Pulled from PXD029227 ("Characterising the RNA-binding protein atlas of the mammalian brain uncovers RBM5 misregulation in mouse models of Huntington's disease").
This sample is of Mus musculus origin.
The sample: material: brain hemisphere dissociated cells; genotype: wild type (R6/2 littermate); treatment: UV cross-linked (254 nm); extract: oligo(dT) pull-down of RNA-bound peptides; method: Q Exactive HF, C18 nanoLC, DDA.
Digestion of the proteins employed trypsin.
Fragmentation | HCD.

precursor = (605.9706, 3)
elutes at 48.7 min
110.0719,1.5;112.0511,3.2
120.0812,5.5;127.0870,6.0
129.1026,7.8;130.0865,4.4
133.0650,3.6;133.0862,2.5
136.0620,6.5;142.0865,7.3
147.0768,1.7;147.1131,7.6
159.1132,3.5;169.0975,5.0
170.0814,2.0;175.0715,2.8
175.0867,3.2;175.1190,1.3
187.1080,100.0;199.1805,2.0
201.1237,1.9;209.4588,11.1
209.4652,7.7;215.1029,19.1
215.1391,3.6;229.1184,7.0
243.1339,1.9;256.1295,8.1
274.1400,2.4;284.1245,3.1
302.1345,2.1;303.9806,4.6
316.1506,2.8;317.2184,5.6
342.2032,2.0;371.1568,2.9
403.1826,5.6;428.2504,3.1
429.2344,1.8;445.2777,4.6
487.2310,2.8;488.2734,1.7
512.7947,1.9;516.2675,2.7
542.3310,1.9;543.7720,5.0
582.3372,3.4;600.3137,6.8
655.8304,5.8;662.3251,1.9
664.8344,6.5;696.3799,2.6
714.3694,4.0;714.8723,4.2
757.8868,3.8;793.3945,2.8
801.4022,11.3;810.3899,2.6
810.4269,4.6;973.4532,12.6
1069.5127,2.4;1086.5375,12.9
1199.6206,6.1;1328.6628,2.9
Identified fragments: 110.0719 (Imm-H); 129.1026 (y1-H2O); 130.0865 (y1-NH3); 147.0768 (int SS-CO); 147.1131 (y1); 159.1132 (y3^2); 175.0715 (int SS); 187.1080 (a2); 201.1237 (int VE-CO); 215.1029 (b2); 215.1391 (int EL-CO); 229.1184 (int VE); 243.1339 (int EL); 274.1400 (a3); 284.1245 (b3-H2O); 302.1345 (b3); 316.1506 (int SVE); 317.2184 (y3); 342.2032 (int VEL); 371.1568 (b4-H2O); 403.1826 (int SSVE); 428.2504 (y4-NH3); 429.2344 (int SVEL); 445.2777 (y4); 487.2310 (y8^2); 543.7720 (y9^2); 582.3372 (y5); 600.3137 (y10^2); 655.8304 (y11-H2O^2); 664.8344 (y11^2); 696.3799 (y6); 714.3694 (y12^2); 714.8723 (y12^2 iso1); 757.8868 (y13^2); 793.3945 (y7-NH3); 801.4022 (y14^2); 810.4269 (y7); 973.4532 (y8); 1069.5127 (y9-NH3); 1086.5375 (y9); 1199.6206 (y10); 1328.6628 (y11)
Interpretation: DVSSVELLM[Dioxidation]NNHQGIK - 90%
Formula: C75H126N22O28S
Mass error: +3.7 ppm
Organism: Mus musculus
Measured neutral mass: 1814.890 Da